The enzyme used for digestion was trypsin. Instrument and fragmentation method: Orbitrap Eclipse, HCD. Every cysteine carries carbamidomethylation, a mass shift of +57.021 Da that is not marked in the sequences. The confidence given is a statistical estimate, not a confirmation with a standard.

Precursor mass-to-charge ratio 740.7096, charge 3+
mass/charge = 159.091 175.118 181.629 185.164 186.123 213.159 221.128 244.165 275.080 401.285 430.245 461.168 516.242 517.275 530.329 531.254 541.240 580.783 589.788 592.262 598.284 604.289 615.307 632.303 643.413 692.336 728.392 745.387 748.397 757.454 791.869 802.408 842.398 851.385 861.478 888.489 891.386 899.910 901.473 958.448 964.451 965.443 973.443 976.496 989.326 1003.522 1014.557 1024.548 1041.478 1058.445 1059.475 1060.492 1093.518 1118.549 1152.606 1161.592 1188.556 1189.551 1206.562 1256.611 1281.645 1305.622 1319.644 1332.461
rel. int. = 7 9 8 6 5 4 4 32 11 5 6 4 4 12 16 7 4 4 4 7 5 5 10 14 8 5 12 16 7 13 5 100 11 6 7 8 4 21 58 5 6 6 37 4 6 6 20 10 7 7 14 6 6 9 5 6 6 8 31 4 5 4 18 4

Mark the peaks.
244.165 is y2+ +PK, 430.245 is y3+ +W, 517.275 is y4+ +S, 632.303 is y5+ +D, 745.387 is y6+ +L, 802.408 is y7+ +G, 901.473 is y8+ +V, 1014.557 is y9+ +L, 186.123 is b2+ +GK, 516.242 is b5+ +TDN, 615.307 is b6+ +V, 728.392 is b7+ +I, 958.448 is b9+ +N(+0.98)D, 1206.562 is b11+ +TF, 1319.644 is b12+ +L, 598.284 is b6-NH3+, 1041.478 is b10-H2O+, 1188.556 is b11-H2O+, 185.164 is VI-CO internal, 213.159 is VI internal, 159.091 is Imm-W, 1189.551 is b11-H2O+ iso1

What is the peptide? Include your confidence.
GKTDNVIN(+0.98)DTFLVGLDSWPK
Confidence in the match: 0.95